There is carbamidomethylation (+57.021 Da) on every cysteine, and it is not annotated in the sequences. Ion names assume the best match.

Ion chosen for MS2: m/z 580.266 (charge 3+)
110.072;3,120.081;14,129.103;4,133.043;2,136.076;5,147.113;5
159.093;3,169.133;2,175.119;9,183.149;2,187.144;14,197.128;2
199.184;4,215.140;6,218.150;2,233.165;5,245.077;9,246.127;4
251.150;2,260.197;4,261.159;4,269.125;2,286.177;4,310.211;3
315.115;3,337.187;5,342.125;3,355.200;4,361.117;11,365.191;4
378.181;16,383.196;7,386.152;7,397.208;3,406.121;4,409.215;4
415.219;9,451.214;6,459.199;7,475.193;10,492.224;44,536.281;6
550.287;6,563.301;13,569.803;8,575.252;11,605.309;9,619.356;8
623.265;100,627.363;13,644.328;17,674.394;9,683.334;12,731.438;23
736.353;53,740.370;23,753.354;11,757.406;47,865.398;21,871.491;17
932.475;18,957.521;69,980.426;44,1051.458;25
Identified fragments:
ion	m/z
y(1) +K	147.113
y(2) +A	218.150
y(3) +C	378.181
y(4) +N	492.224
y(5) +M	623.265
y(6) +I	736.353
y(7) +E	865.398
y(8) +D	980.426
y(9) +A	1051.458
b(2) +TI	215.140
b(3) +A	286.177
b(4) +E	415.219
b(5) +C	575.252
y(1)-18	129.103
y(4)-17	475.193
b(2)-18	197.128
b(4)-18	397.208
a(2)	187.144
internal DE	245.077
internal AEC	361.117
internal MNC	406.121
imm C(cam)	133.043
What it could be: {"TIAECLADEIMNCAK": "99%"}
Monoisotopic mass: 1737.7736 Da; Share of listed intensity explained: 48%; Backbone bonds with an ion: 13 of 14; From protein: 40S ribosomal protein S5, putative (BN1205_102420, B9PPE8); Protein's organism: Toxoplasma gondii; Precursor neutral mass: 1737.776 Da; Order taken from the database: T1-I2

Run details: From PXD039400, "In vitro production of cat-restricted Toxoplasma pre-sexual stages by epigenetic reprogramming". Organisms in this study: Homo sapiens and Toxoplasma gondii RH. Sample conditions: strain: RH AP2XII-1 mAID / AP2XI-2 mAID; material: infected human foreskin fibroblast cells; genotype: AP2XII-1 and AP2XI-2 conditional double knockdown (auxin-inducible degron); treatment: indole-3-acetic acid (AP2 depletion); time: 48 h; medium: DMEM with 10% fetal bovine serum. Digest: trypsin. MS instrument: Q Exactive HF.